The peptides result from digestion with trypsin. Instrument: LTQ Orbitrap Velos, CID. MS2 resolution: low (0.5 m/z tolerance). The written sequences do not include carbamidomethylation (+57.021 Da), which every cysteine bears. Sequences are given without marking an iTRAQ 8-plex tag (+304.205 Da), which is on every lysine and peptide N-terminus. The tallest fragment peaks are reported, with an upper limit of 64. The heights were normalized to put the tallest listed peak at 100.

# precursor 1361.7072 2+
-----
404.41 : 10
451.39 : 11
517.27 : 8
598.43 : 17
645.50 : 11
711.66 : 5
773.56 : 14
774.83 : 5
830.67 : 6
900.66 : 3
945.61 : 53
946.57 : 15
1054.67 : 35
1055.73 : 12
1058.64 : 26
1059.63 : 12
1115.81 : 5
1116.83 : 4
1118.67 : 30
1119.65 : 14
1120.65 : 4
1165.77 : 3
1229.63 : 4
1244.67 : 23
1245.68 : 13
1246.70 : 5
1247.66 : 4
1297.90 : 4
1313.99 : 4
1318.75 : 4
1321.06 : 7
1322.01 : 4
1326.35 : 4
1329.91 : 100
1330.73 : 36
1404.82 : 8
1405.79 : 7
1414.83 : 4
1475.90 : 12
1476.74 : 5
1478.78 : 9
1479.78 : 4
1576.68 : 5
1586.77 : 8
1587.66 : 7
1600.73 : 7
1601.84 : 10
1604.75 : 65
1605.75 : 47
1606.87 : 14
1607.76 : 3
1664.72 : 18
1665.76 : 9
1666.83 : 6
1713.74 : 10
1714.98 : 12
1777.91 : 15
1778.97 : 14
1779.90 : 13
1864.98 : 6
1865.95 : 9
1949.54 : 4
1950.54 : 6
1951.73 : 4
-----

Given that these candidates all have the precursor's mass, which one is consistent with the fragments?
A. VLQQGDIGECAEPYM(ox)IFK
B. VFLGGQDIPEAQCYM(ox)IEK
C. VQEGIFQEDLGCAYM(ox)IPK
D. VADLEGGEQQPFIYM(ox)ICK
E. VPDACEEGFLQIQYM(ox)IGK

The answer is A. A count of matched b and y ions gives 24 for A, 2 for B, 3 for C, 4 for D and 3 for E.

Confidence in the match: 99%
Identified fragments: b12 = 1604.75, b6 = 945.61, b12 isotope = 1605.75, y6 = 1118.67, b7 = 1058.64, b9 = 1244.67, y11 = 1664.72, y2 = 598.43, b6 isotope = 946.57, y12 = 1777.91, y6 isotope = 1119.65, b4 = 773.56, y12 isotope = 1778.97, b9 isotope = 1245.68, b7 isotope = 1059.63, b11 = 1475.90, y1 = 451.39, b3 = 645.50, b1 = 404.41, y9 = 1478.78, y11 isotope = 1665.76, b10 = 1404.82, b12-H2O = 1586.77, b2 = 517.27, b12-H2O isotope = 1587.66, b10 isotope = 1405.79, b14 = 1864.98, b5 = 830.67, b11 isotope = 1476.74, b8 = 1115.81, y3 = 711.66, y7 = 1247.66, y8 = 1318.75, y7-H2O = 1229.63, b8 isotope = 1116.83, y9 isotope = 1479.78